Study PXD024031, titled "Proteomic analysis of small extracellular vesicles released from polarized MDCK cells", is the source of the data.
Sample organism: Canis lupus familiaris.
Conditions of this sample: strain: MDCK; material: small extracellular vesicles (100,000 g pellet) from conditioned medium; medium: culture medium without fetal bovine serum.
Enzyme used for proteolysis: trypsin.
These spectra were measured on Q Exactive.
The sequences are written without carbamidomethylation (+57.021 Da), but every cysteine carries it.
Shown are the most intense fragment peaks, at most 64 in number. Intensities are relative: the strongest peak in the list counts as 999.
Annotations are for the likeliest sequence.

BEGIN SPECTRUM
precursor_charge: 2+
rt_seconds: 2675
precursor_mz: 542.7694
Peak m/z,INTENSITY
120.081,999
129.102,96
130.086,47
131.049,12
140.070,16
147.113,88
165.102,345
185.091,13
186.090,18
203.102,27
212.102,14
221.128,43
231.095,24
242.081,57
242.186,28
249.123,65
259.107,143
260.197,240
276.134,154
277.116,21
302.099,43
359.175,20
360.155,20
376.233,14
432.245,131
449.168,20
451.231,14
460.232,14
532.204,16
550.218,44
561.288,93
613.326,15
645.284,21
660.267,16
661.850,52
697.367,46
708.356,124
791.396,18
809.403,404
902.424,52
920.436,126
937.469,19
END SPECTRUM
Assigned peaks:
147.113: y_1
260.197: y_2
432.245: y_4
561.288: y_5
708.356: y_6
809.403: y_7
937.469: y_8
276.134: b_2
129.102: y_1-H2O
130.086: y_1-NH3
242.186: y_2-H2O
791.396: y_7-H2O
920.436: y_8-NH3
460.232: y_8-H2O 2+
259.107: b_2-NH3
359.175: b_3-H2O
360.155: b_3-NH3
221.128: internal TF-CO
249.123: internal TF
277.116: internal FE
302.099: internal EGD
449.168: internal FEGD
120.081: immonium F
Match: FQTFEGDLK (99%)
Modified residues: none
Theoretical neutral mass: 1083.5237 Da
Bonds covered: 7 of 8
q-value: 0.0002
Neutral mass: 1083.524 Da
Residues whose order the peaks leave open: G6-D7